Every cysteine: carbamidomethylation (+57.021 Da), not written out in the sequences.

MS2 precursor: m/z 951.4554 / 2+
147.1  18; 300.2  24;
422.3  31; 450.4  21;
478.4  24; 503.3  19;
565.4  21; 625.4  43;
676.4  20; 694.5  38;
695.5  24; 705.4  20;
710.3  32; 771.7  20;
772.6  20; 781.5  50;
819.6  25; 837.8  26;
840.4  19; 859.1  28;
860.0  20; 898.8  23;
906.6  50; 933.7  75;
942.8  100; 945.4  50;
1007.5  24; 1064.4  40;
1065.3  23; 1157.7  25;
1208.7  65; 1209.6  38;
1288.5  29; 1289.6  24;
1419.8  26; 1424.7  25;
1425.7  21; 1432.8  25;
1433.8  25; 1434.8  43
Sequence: LNLHSEPDGPFTGN(deam)GAFK, fairly confident
Modified residues: deamidation on N14
Elemental formula: C85H124N22O28
Error: +0.4 ppm
Bonds covered: 7 of 17
Peak labels: [(147.1, "y1"), (422.3, "y4"), (450.4, "a4"), (478.4, "b4"), (565.4, "b5"), (676.4, "b6-H2O"), (694.5, "b6"), (772.6, "y15-H2O^2"), (781.5, "y15^2"), (906.6, "b8"), (942.8, "parent-H2O^2"), (1208.7, "y12"), (1209.6, "y12 13C"), (1424.7, "y14"), (1425.7, "y14 13C")]

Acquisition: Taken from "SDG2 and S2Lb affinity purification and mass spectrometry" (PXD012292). Sample from Arabidopsis thaliana. The sample: material: seedlings; time: 10 days old. Proteolysis: trypsin. The spectra were recorded on Orbitrap Fusion. Expect fragment mass errors of up to 0.5 m/z.